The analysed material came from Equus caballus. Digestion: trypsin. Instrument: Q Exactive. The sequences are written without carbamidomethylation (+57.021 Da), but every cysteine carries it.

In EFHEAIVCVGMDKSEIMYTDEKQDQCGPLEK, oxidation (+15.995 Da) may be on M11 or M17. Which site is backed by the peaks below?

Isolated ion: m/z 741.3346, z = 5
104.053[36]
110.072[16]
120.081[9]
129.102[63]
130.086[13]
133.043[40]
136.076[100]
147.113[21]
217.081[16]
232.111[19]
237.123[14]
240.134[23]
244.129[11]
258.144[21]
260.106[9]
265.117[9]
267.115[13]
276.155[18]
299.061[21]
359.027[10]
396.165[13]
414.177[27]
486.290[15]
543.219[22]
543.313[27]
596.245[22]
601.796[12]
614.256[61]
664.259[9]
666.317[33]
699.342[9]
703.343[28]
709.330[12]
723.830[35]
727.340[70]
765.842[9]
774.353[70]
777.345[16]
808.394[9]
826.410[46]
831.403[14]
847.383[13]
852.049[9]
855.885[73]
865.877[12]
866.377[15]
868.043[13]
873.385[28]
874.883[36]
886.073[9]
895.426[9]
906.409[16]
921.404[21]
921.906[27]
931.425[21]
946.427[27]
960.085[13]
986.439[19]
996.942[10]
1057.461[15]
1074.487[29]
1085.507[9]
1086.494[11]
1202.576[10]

The site that agrees with b15^2 at 874.883, y15^2 at 921.404 and b16^2 at 931.425 is M11 and not M17. The peptide is EFHEAIVCVGM(+15.99)DKSEIMYTDEKQDQCGPLEK, with the modification on M11.

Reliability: very high, 99%
Ion assignments: 104.053 M immonium, 110.072 H immonium, 120.081 F immonium, 129.102 y1-H2O, 130.086 y1-NH3, 133.043 C(cam) immonium, 136.076 Y immonium, 147.113 y1, 217.081 int SE, 232.111 int VC-CO, 237.123 int YT-CO, 244.129 int DK, 258.144 y2-H2O, 260.106 int VC, 265.117 int YT, 276.155 y2, 396.165 b3-H2O, 414.177 b3, 486.290 y4, 543.219 b4, 543.313 y5, 596.245 b5-H2O, 601.796 y10^2, 614.256 b5, 666.317 y11^2, 699.342 a6, 703.343 y6, 709.330 b6-H2O, 723.830 y12^2, 727.340 b6, 765.842 y13-NH3^2, 774.353 y13^2, 808.394 b7-H2O, 826.410 b7, 831.403 y7, 855.885 y14^2, 865.877 b15-H2O^2, 866.377 b15-NH3^2, 873.385 y22^3, 874.883 b15^2, 906.409 y23^3, 921.404 y15^2, 921.906 y15^2 M+1, 931.425 b16^2, 946.427 y8, 986.439 b8, 996.942 b17^2, 1057.461 y9-NH3, 1074.487 y9, 1085.507 b9, 1202.576 y10